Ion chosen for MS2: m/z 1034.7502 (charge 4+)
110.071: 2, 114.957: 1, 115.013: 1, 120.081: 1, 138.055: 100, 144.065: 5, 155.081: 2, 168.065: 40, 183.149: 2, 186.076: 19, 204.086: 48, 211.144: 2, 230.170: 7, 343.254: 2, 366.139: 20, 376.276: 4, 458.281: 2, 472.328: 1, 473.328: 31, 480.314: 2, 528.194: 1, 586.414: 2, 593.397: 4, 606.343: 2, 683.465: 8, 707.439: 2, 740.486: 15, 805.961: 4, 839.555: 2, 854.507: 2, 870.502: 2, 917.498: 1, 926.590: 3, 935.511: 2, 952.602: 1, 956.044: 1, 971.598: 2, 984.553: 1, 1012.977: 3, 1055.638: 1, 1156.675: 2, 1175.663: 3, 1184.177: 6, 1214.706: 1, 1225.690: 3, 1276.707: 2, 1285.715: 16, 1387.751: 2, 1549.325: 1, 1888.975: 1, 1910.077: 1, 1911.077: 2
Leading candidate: (tmt)-LHINYNNLTESVGPLPK(tmt) with an N-glycan of about 1769 Da, composition not settled
Match confidence: probable, 90%
Peak assignments: imm. H 110.071, HexNAc fragment 138.055, HexNAc fragment 144.065, GP internal 155.081, HexNAc-2H2O 168.065, PL-CO internal 183.149, HexNAc-H2O 186.076, HexNAc 204.086, PL internal 211.144, whole tag 230.170, b1 343.254, HexHexNAc 366.139, y1 376.276, y2 473.328, b2 480.314, Hex2HexNAc 528.194, y3 586.414, b3 593.397, b8²⁺ 606.343, y4 683.465, b4 707.439, y5 740.486, y6 839.555, b5 870.502, y7 926.590, y15-H2O²⁺ 935.511, b6 984.553, y8 1055.638, y9 1156.675, Y0²⁺ 1184.177, Y1²⁺ 1285.715

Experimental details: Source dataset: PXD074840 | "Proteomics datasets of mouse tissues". The sample was taken from Mus musculus. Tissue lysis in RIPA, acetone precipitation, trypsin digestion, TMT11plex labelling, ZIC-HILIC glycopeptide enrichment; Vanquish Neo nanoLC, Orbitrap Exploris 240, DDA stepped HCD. Recorded for this sample: strain: C57BL/6N; sex: male and female mixed in TMT set. Proteins were cut into peptides with trypsin. Precursors were fragmented using HCD; instrument: Orbitrap Exploris 240.